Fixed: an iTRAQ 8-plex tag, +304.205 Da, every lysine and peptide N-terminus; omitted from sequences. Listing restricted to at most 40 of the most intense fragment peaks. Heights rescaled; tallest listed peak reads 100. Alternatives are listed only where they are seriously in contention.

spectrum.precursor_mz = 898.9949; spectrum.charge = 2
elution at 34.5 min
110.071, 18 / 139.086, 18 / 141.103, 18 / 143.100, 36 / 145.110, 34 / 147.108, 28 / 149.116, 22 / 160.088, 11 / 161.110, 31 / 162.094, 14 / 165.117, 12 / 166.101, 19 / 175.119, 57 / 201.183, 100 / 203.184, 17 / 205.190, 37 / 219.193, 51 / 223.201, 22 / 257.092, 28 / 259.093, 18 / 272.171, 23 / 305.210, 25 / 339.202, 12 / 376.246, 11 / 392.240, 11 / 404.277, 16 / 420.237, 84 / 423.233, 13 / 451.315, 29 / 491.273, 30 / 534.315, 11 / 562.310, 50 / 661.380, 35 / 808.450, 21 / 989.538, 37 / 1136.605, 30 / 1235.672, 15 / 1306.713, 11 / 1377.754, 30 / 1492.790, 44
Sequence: DAAVFPIQVEFTR (prob. 99%)
Mods: only the fixed ones
Molecular formula: C76[13C]7H129N20[15N]O23
Precursor mass error: -1.3 ppm
Matched intensity: 42%
Bonds covered: 7 of 12
Measured neutral mass: 1795.975 Da
Residues whose order the peaks leave open: P6-E10, F11-T12
Peak identities:
110.071, 18 (n/a) / 139.086, 18 (n/a) / 141.103, 18 (n/a) / 143.100, 36 (n/a) / 145.110, 34 (n/a) / 147.108, 28 (n/a) / 149.116, 22 (n/a) / 160.088, 11 (n/a) / 161.110, 31 (n/a) / 162.094, 14 (n/a) / 165.117, 12 (n/a) / 166.101, 19 (n/a) / 175.119, 57 (y1) / 201.183, 100 (n/a) / 203.184, 17 (n/a) / 205.190, 37 (n/a) / 219.193, 51 (n/a) / 223.201, 22 (n/a) / 257.092, 28 (n/a) / 259.093, 18 (n/a) / 272.171, 23 (n/a) / 305.210, 25 (cleaved tag) / 339.202, 12 (PIQ internal) / 376.246, 11 (n/a) / 392.240, 11 (a1) / 404.277, 16 (n/a) / 420.237, 84 (b1) / 423.233, 13 (y3) / 451.315, 29 (n/a) / 491.273, 30 (b2) / 534.315, 11 (a3) / 562.310, 50 (b3) / 661.380, 35 (b4) / 808.450, 21 (b5) / 989.538, 37 (y8) / 1136.605, 30 (y9) / 1235.672, 15 (y10) / 1306.713, 11 (y11) / 1377.754, 30 (y12) / 1492.790, 44 (n/a)

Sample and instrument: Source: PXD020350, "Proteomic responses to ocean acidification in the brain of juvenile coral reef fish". This sample is of Acanthochromis polyacanthus origin. The sample: material: whole brain; time: juvenile, 5 weeks old; extract: protein, tryptic peptides, SCX fractionated; mixed channels: control and elevated CO2 (short-term, long-term, inter-generational) for sensitive and tolerant parental phenotypes. Enzyme used for proteolysis: trypsin. For these measurements the instrument was Q Exactive HF.